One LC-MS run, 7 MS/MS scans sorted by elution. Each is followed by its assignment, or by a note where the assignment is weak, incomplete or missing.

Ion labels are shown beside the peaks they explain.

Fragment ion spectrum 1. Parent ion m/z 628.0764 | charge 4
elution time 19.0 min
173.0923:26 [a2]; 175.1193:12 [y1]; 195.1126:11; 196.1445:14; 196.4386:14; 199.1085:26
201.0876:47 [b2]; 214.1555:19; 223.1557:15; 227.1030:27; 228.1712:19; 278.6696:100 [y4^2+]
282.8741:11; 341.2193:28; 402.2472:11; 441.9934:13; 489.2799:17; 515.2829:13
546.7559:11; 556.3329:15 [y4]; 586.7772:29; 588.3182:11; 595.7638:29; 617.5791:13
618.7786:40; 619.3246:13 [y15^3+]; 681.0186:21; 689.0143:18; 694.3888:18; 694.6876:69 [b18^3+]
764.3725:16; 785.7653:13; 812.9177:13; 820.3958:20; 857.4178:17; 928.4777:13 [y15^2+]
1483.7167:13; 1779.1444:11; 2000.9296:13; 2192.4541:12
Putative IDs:
1. AEVKPESQTTTQRPQR[+0.9840]DQRPR: outside chance

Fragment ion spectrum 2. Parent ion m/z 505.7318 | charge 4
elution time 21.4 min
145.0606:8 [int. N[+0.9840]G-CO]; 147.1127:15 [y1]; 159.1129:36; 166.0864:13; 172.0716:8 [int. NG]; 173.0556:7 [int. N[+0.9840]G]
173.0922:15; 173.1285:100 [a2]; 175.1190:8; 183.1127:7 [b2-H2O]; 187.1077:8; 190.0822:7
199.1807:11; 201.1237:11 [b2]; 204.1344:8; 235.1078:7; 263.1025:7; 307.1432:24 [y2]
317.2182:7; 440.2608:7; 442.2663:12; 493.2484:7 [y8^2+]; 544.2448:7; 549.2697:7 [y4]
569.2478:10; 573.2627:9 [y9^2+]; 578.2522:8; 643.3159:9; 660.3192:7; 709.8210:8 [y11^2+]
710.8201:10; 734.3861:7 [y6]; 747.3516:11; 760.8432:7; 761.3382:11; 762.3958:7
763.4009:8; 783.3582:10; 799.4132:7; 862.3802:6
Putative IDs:
1. TVN[+0.9840]GQTC[+57.0215]IC[+57.0215]HNGKLEC[+57.0215]K: probable
2. TVNGQ[+0.9840]TC[+57.0215]IC[+57.0215]HNGKLEC[+57.0215]K: outside chance
Theoretical neutral mass: 2018.8972 Da

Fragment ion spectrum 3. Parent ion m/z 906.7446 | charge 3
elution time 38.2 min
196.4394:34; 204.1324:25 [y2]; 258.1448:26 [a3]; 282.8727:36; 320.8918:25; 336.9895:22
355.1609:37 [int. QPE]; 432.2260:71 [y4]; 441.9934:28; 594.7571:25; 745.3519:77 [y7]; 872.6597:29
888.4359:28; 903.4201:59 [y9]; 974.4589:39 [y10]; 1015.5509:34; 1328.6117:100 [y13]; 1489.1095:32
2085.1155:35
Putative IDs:
1. TSPAASSSSAEPSTQPEQASAPSEPMGK with an M+1 precursor: uncertain

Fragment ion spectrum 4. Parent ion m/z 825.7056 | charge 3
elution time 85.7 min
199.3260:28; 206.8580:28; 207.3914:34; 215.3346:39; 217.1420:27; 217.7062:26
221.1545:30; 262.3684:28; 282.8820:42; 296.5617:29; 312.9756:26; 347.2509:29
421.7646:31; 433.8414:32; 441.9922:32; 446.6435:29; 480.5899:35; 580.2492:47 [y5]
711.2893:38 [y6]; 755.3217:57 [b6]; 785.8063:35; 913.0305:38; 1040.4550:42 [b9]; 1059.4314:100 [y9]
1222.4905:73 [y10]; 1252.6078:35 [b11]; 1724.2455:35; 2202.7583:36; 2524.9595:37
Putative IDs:
1. KYMTAC[+57.0215]PSTLVYGYQMTSC[+57.0215]GR with an M+1 precursor: probable
Theoretical neutral mass: 2473.0898 Da

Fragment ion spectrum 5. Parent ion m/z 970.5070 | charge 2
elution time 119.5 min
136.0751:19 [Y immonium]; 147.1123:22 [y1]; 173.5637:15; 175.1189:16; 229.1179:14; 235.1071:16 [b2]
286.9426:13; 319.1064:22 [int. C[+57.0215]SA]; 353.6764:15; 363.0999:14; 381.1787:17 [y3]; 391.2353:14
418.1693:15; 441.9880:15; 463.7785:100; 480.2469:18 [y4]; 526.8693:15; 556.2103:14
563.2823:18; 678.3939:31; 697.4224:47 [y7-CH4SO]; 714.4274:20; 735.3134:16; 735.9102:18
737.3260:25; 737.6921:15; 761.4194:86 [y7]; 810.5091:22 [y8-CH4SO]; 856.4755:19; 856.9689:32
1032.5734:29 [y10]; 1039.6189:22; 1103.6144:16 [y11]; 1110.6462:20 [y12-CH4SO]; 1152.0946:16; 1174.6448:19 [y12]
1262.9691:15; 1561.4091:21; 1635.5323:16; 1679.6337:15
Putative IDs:
1. YAIC[+57.0215]SAVAASAIPALVM[+15.9949]SK with an M+1 precursor: probable
Theoretical neutral mass: 1937.9955 Da

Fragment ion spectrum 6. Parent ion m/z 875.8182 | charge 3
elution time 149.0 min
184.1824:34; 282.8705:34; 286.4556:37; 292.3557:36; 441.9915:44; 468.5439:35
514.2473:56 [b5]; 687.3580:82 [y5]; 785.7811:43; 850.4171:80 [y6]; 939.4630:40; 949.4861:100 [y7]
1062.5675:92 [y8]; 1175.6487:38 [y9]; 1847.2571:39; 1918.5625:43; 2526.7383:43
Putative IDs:
1. IDVGEIGPQ[+0.9840]ALSRLLIVYPWTQR: uncertain
2. IDVGEIGPQALSRLLIVYPWTQR with an M+1 precursor: outside chance

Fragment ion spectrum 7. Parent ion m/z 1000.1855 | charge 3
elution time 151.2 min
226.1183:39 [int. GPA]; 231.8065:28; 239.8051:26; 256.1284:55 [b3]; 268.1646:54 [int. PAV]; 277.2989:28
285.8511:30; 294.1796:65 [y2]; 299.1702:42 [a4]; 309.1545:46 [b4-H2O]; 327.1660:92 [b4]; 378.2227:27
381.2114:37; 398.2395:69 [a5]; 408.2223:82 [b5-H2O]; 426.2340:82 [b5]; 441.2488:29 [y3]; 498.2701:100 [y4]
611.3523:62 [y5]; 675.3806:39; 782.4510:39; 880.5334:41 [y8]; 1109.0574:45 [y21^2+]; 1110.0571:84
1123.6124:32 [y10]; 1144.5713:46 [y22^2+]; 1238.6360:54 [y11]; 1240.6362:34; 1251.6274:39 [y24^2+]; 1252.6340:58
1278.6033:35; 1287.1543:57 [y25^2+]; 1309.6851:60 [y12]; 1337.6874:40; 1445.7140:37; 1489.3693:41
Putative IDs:
1. TGPAVATLAGVSEAESLIADNEVAVIGFFK, carrying a sodium ion in place of a proton (+21.982 Da) at an undetermined site: uncertain

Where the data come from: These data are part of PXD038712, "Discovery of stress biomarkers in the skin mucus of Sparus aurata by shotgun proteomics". The sample comes from Sparus aurata. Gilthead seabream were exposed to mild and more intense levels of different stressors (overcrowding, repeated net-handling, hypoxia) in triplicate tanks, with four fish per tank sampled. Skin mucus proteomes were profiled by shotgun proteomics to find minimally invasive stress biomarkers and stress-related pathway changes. Recorded for this sample: material: skin mucus; treatment: hypoxia. Protein digestion was performed with trypsin. Spectrometer: Q Exactive.